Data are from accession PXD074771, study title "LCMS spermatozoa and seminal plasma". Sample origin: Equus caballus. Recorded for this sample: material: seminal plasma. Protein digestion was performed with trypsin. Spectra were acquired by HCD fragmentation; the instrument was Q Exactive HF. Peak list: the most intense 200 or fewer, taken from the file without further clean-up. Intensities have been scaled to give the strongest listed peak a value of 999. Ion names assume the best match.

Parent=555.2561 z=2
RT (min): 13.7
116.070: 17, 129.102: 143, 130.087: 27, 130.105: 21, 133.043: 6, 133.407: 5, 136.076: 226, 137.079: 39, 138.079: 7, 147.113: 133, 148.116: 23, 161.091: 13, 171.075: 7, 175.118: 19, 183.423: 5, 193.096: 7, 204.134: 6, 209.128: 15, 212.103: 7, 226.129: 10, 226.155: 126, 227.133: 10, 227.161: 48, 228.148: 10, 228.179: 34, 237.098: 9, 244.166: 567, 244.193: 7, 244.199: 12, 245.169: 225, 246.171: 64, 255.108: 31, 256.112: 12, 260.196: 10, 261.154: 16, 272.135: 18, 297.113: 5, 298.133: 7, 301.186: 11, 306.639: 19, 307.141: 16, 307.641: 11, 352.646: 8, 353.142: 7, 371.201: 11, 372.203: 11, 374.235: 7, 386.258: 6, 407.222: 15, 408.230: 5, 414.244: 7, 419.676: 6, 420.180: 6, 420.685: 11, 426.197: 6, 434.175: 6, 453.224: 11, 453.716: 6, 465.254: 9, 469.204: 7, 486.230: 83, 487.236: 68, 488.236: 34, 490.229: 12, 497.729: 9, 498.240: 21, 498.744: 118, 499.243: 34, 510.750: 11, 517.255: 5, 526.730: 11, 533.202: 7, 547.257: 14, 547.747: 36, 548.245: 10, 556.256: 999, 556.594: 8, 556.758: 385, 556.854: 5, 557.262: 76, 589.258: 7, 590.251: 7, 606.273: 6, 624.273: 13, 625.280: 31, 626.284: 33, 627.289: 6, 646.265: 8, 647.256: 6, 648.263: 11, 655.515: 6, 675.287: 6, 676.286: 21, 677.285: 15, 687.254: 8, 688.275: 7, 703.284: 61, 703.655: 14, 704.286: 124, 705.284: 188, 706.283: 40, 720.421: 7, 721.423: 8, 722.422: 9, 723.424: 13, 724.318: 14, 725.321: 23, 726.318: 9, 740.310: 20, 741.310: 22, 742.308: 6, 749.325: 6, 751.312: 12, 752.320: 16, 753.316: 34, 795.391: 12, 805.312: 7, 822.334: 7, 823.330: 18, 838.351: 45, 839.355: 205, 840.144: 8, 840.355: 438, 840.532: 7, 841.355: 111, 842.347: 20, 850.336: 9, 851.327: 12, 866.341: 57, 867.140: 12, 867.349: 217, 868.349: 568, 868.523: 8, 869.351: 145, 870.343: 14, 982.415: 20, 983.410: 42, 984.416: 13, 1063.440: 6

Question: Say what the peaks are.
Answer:
y2: 244.166
imm(Y): 136.076
y2+i: 245.169
y1-H2O: 129.102
y1: 147.113
y2-H2O: 226.155
b4: 486.230
y2+2i: 246.171
b6: 703.284
b7: 866.341
y2-H2O+i: 227.161
a7: 838.351
imm(Y)+i: 137.079
b2-NH3: 255.108
y1-NH3: 130.087
y1+i: 148.116
y1-H2O+i: 130.105
b2: 272.135
y3: 407.222
y5: 624.273
b2-NH3+i: 256.112
b3: 371.201
b5: 646.265
b4-NH3: 469.204
imm(C(cam)): 133.043
a6: 675.287

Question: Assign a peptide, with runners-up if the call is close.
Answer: DRVDC[Carbamidomethyl]GYPK
Estimated confidence: almost certain
Also possible: none

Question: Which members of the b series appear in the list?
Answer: b2, b3, b4, b5, b6 and b7.

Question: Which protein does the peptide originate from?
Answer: Trefoil factor 3 (TFF3, F7DVQ8), residues 38 to 46.